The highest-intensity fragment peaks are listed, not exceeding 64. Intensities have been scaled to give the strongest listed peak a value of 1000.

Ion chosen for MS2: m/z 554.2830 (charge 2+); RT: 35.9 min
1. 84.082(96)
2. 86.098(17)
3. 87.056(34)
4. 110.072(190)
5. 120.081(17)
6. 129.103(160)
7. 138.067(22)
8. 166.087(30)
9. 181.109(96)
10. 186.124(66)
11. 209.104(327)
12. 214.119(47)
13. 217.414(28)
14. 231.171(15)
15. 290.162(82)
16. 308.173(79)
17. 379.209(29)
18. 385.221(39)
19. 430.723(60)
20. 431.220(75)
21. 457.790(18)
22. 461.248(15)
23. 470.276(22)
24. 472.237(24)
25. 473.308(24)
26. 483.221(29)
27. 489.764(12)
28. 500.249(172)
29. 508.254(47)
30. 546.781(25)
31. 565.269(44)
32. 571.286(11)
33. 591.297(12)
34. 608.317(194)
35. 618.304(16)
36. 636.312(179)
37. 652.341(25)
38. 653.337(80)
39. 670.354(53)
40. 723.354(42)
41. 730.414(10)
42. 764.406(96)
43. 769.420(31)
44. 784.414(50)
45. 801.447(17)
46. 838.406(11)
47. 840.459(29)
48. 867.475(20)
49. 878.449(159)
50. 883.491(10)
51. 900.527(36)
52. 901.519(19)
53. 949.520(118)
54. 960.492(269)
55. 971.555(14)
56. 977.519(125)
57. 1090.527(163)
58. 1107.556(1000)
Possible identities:
1) RLDDQRASF	good, 90%
Modifications: none
Molecular formula: C46H74N16O16
Monoisotopic mass: 1106.5469 Da
Error: +4.1 ppm
Backbone bonds with an ion: 4 of 8
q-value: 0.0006
Organism: Homo sapiens
Peaks accounted for:
| m/z | ion |
|---|---|
| 86.098 | imm. L/I |
| 120.081 | imm. F |
| 166.087 | y1 |
| 385.221 | b3 |
| 483.221 | b4-NH3 |
| 500.249 | b4 |
| 591.297 | y5-NH3 |
| 608.317 | y5 |
| 723.354 | y6 |
| 784.414 | b6 |
| 1107.556 | p |
Apparently also in the isolation window: HAVAEGAKNVL [z=2] - b2 209.104, y2 231.171, b3 308.173, b4 379.209, y4 473.308, b5 508.254, b7 636.312, y7 730.414, b8 764.406, y8 801.447, b9 878.449, y10 971.555, b10 977.519

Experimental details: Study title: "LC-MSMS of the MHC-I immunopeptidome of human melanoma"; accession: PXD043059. Sample: Homo sapiens. Conditions of this sample: extract: MHC class I immunoprecipitated peptides. No digest: the peptides were measured without adding a protease. The peptides were measured on orbitrap.